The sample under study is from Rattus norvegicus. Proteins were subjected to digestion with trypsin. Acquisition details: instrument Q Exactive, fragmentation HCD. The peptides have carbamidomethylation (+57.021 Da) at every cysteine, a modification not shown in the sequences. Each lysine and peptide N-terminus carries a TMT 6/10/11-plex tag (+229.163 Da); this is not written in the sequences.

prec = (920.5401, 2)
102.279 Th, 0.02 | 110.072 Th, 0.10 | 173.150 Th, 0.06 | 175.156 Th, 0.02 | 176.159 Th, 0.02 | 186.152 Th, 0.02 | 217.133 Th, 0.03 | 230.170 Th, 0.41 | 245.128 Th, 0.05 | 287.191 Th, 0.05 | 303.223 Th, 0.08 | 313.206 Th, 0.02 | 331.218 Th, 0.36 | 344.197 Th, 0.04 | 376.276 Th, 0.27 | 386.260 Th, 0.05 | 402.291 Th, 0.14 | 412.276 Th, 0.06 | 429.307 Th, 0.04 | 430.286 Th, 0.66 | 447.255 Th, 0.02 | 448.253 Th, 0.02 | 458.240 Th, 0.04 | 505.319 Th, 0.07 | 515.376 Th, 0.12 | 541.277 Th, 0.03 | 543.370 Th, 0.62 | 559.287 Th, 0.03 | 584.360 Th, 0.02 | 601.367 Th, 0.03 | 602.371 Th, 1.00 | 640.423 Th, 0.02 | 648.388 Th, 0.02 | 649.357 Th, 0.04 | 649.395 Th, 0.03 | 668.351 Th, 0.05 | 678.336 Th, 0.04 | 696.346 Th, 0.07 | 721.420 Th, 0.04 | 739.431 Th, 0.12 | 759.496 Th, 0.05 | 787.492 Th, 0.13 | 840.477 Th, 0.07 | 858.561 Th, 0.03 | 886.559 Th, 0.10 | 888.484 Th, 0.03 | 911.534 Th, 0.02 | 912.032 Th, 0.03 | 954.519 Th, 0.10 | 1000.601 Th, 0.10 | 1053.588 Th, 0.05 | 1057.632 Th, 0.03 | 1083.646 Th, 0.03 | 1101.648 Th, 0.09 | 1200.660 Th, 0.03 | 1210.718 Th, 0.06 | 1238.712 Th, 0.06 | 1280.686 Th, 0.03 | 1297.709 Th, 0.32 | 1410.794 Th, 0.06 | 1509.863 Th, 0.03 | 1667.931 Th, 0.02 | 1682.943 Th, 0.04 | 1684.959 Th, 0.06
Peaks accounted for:
376.276,y1
505.319,y2
602.371,y3
739.431,y4
840.477,y5
954.519,y6
1053.588,y7
1200.660,y8
1297.709,y9
649.357,y9^2
1410.794,y10
1509.863,y11
331.218,b1
430.286,b2
543.370,b3
640.423,b4
787.492,b5
886.559,b6
1000.601,b7
1101.648,b8
1238.712,b9
584.360,y3-H2O
721.420,y4-H2O
1280.686,y9-NH3
412.276,b2-H2O
1083.646,b8-H2O
303.223,a1
402.291,a2
515.376,a3
759.496,a5
858.561,a6
1210.718,a9
911.534,precursor-H2O^2
912.032,precursor-NH3^2
217.133,int PF-CO
245.128,int PF
344.197,int PFV
458.240,int PFVN
559.287,int PFVNT
696.346,int PFVNTH
110.072,Imm-H
230.170,intact tag
First choice: TVLPFVNTHPEK (99%)
Share of listed intensity explained: 89%
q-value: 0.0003
Organism: Rattus norvegicus
Observed mass: 1839.066 Da
Order not shown by the fragments: none